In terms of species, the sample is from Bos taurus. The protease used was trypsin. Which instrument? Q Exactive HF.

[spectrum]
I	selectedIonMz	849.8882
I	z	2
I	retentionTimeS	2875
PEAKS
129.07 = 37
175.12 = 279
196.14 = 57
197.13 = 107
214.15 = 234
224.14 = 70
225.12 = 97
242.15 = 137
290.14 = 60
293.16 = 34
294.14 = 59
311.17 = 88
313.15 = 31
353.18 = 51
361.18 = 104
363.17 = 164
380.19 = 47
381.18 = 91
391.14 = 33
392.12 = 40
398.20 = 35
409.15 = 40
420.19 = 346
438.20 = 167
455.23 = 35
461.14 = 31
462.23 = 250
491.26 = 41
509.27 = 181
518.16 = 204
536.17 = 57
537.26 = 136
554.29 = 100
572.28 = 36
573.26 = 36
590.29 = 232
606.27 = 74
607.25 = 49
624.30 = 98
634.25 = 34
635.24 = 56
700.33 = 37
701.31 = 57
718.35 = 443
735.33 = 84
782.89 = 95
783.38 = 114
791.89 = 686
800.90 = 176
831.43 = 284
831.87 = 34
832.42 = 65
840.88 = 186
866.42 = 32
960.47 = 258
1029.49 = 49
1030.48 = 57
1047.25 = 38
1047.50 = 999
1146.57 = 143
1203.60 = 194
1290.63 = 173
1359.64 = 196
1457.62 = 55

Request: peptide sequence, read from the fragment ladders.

The precursor is at m/z 849.8882, its charge is 2+, and its neutral mass is 1697.762 Da.

From a start of water plus a proton (19.018), the y ions read from the C-terminal end:
y1 175.12: +156.10 = R
y2 290.14: +115.02 = D
y3 361.18: +71.04 = A
y4 462.23: +101.05 = T
y5 590.29: +128.06 = Q
y6 718.35: +128.06 = Q
y7 831.43: +113.08 = L/I
y8 960.47: +129.04 = E
y9 1047.50: +87.03 = S
y10 1146.57: +99.07 = V
y11 1203.60: +57.03 = G
y12 1290.63: +87.03 = S
y13 1457.62: +166.99 = S(+79.97)
Delta mass, final y ion to intact peptide (MH+): 241.15 = a gap consistent with L/I + Q

Here is the b series, read from the N-terminus and starting from a proton (1.007):
b2 242.15: +241.14 = a gap consistent with L/I + Q
b3 409.15: +167.00 = S(+79.97)

The steps fix <241.14>S(ph)SGVSELQQTADR, where a mass stands for residues that they leave open. L is written for L/I.

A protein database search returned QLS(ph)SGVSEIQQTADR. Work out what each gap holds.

241.14: QL, 241.143 by calculation
Peptide mass: 1697.762 Da (calculated).

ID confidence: 99%
Fragment annotation: y1 175.12, a2 214.15, b2-18 224.14, b2-17 225.12, b2 242.15, y2 290.14, b3-98 311.17, y3 361.18, b3-18 391.14, b3-17 392.12, b4-98 398.20, b3 409.15, b5-98 455.23, y4 462.23, b5-17 536.17, b6-98 554.29, y5-18 572.28, y5-17 573.26, y5 590.29, b6-18 634.25, b6-17 635.24, y6-18 700.33, y6 718.35, p-98^2 800.90, y7 831.43, p-18^2 840.88, y8 960.47, y9-18 1029.49, y9-17 1030.48, y9 1047.50, y10 1146.57, y11 1203.60, y12 1290.63, y13-98 1359.64, y13 1457.62